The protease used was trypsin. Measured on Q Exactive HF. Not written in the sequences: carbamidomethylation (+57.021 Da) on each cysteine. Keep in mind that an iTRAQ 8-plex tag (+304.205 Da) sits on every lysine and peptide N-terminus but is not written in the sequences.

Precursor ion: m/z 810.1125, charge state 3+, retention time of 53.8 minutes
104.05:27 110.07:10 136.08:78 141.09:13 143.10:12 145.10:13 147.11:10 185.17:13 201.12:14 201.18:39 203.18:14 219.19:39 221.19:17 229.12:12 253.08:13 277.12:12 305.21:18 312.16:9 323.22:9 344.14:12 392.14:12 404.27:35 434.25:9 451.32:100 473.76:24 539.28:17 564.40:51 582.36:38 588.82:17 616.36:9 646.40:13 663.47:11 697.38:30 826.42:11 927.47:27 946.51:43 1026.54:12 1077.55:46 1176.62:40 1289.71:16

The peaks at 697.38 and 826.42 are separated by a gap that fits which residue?
Measured gap 129.04 versus residue mass 129.04: a match to glutamate (E).

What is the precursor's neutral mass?
2427.316 Da. Working: subtract the proton mass 1.00728 from the m/z, then multiply by 3.

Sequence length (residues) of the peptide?
The peptide has 17 residues.

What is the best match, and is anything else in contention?
EVLGGEGMVILVTEN[+0.9840]MK
Conf.: confident, 99%

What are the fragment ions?
- Imm-M, 104.05
- internal VT, 201.12
- b1, 434.25
- y1, 451.32
- y2, 582.36
- b3, 646.40
- y3, 697.38
- y4, 826.42
- y5, 927.47
- b7, 946.51
- y6, 1026.54
- b8, 1077.55
- b9, 1176.62
- b10, 1289.71

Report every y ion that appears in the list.
y1, y2, y3, y4, y5 and y6.

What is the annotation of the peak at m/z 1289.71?
That peak, m/z 1289.71, is b10: the first 10 residues (EVLGGEGMVI), charge 1+.